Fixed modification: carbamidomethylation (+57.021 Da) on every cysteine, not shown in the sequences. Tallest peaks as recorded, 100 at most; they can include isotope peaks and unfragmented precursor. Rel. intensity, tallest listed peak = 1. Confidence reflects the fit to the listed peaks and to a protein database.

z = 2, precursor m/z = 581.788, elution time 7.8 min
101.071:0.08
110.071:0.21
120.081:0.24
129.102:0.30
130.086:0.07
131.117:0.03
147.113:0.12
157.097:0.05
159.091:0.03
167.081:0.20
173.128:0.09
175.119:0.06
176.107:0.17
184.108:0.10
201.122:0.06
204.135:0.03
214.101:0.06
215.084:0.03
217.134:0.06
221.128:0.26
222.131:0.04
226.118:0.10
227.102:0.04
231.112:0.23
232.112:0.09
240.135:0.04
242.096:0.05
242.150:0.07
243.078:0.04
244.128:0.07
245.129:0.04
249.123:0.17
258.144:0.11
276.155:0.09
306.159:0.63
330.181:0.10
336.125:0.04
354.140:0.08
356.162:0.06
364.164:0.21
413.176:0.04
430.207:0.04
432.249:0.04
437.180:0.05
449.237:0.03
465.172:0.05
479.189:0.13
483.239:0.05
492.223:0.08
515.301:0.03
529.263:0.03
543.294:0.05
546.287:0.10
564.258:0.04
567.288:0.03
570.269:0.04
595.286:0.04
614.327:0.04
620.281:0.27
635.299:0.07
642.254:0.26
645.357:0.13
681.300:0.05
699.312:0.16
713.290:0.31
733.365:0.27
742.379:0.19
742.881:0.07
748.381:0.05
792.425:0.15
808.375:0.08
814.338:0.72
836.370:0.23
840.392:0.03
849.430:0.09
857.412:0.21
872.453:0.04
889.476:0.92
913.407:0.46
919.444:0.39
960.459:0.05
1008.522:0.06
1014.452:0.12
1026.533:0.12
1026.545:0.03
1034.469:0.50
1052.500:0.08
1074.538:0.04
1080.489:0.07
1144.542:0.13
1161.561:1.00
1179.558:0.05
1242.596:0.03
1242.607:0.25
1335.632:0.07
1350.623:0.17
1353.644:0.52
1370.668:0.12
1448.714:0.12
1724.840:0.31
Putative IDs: {"KDWLQADMR": 0.99}
Mods: none; Precursor neutral mass: 1161.561 Da
Ions assigned:
- 175.119: y1
- 306.159: y2
- 492.223: y4
- 620.281: y5
- 733.365: y6
- 919.444: y7
- 1034.469: y8
- 244.128: b2
- 430.207: b3
- 543.294: b4
- 857.412: b7
- 226.118: b2-H2O
- 227.102: b2-NH3
- 840.392: b7-NH3
- 101.071: imm Q
- 159.091: imm W
Probably mixed in: FTVTAYDCGK (2+, m/z 581.27): y1 147.113, y2 204.135, b2 249.123, y3 364.164, b4 449.237, y4 479.189, y5 642.254, y6 713.290, y7 814.338, y8 913.407, y9 1014.452

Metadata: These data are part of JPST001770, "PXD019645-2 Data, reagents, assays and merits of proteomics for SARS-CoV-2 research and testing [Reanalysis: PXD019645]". Proteolysis was carried out with trypsin. What were the spectra measured on? Orbitrap Fusion Lumos.